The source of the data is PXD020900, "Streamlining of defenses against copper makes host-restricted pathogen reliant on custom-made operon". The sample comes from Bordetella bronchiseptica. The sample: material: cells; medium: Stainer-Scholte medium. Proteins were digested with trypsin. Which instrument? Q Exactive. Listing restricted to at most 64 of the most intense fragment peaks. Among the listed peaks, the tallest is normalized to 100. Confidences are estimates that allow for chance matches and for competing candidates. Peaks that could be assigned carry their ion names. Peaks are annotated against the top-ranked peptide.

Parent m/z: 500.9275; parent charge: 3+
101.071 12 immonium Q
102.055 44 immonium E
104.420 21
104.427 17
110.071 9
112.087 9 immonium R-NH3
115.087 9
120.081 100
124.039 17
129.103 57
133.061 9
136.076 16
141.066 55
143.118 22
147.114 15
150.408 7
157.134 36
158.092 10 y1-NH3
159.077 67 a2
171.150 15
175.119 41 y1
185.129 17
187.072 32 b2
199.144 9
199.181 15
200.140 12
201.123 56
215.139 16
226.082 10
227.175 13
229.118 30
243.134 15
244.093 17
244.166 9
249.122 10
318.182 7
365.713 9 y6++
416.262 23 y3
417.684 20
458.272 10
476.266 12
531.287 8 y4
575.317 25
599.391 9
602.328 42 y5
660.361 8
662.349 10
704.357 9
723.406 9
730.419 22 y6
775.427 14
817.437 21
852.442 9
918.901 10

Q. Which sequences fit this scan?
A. GEDIENLKADLQR
ID confidence: almost certain

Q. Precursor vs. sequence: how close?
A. Theory gives m/z 500.9266; the error is then +1.8 ppm.

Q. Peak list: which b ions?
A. b2.

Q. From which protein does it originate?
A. Small ribosomal subunit protein uS3 (rpsC, Q7WRB9), residues 81 to 93.